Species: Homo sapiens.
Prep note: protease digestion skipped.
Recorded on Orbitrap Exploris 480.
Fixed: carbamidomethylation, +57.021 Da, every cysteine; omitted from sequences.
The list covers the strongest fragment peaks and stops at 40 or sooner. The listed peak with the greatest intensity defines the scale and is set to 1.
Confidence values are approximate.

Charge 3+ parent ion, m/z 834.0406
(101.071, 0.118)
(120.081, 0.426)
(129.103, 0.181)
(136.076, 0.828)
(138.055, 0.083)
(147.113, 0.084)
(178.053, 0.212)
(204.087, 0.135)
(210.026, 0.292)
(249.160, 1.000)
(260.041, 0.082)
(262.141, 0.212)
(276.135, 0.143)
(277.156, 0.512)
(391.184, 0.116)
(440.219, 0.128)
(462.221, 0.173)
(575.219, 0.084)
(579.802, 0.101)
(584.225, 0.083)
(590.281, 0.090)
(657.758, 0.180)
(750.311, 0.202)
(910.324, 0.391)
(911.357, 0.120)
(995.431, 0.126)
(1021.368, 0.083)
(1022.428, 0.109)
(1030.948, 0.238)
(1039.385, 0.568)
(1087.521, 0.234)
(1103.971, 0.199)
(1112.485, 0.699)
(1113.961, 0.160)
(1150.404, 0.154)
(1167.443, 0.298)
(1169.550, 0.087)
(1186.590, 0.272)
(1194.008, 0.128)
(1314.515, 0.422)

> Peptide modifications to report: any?
The answer is no.

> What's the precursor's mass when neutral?
2499.100 Da = 3 × (m/z − 1.00728).

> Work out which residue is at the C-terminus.
K (lysine).

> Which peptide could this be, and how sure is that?
LYYANKYNGVFQECCQAEDK (0.99)

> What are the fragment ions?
[(249.160, "a(2)"), (136.076, "imm(Y)"), (1112.485, "y(18)²⁺"), (1039.385, "y(8)"), (277.156, "b(2)"), (120.081, "imm(F)"), (1314.515, "y(10)"), (1167.443, "y(9)"), (1186.590, "b(10)"), (1030.948, "y(17)²⁺"), (1087.521, "b(9)"), (262.141, "y(2)"), (750.311, "y(6)"), (1103.971, "y(18)-NH3²⁺"), (129.103, "y(1)-H2O"), (657.758, "y(10)²⁺"), (462.221, "y(4)"), (276.135, "internal FQ"), (440.219, "b(3)"), (1194.008, "y(19)²⁺"), (995.431, "y(16)²⁺"), (101.071, "imm(Q)"), (391.184, "y(3)"), (1022.428, "y(17)-NH3²⁺"), (590.281, "y(5)"), (575.219, "y(9)-H2O²⁺"), (147.113, "y(1)"), (1021.368, "y(8)-H2O"), (584.225, "y(9)²⁺")]

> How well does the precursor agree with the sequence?
Expected m/z 834.0351; deviation +6.6 ppm.